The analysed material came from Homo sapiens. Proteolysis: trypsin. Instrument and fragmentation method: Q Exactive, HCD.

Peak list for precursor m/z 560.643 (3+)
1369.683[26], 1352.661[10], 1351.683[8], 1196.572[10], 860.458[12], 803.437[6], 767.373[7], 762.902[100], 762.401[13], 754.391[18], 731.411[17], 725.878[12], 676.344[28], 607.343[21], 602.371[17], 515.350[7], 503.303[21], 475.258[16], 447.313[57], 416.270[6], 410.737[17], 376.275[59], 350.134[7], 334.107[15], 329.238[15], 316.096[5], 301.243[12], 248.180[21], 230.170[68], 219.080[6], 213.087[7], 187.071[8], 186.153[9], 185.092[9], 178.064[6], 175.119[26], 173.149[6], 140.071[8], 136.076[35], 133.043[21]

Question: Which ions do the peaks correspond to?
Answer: imm(C(cam)) = 133.04; y1 = 175.12; whole tag = 230.17; a1 = 301.24; b1 = 329.24; y4²⁺ = 410.74; b2 = 416.27; y5²⁺ = 475.26; b3 = 503.30; y2-NH3 = 515.35; b4 = 602.37; y9²⁺ = 676.34; b5 = 731.41; y4-NH3 = 803.44; b6 = 860.46; y9 = 1351.68

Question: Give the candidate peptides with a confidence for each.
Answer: [TMT6plex]-VSSVEEC[Carbamidomethyl]QK[TMT6plex]R [0.99]

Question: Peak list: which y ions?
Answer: y1, y4, y5 and y9.

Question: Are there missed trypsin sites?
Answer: Missed cleavage count: 1; located after K9.

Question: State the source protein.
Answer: Plasma kallikrein (KLKB1, P03952), residues 131 to 140.